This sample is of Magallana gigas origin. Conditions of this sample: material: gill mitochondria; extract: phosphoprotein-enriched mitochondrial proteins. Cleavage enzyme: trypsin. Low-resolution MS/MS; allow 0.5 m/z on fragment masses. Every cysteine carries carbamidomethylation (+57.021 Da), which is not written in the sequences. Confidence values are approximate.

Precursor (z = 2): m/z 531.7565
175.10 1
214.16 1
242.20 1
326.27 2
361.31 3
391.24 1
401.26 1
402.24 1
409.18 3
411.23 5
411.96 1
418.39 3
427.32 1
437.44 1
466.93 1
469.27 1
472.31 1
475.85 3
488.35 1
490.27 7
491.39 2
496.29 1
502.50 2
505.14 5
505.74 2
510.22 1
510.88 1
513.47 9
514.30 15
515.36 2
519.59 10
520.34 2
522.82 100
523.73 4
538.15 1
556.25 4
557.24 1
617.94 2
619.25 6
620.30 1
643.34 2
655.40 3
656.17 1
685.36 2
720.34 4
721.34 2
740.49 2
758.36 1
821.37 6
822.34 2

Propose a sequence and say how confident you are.
QITTEEGER
Est. probability: 99%

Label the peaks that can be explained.
522.82 is precursor-H2O²⁺, 490.27 is y4, 821.37 is y7, 619.25 is y5, 411.23 is y7²⁺, 720.34 is y6, 556.25 is b5-NH3, 361.31 is y3, 491.39 is y4 iso1, 822.34 is y7 iso1, 721.34 is y6 iso1, 557.24 is b5-NH3 iso1, 620.30 is y5 iso1

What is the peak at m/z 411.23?
The peak at m/z 411.23 is assigned to y7²⁺, which represents the last 7 residues (TTEEGER), charge 2+.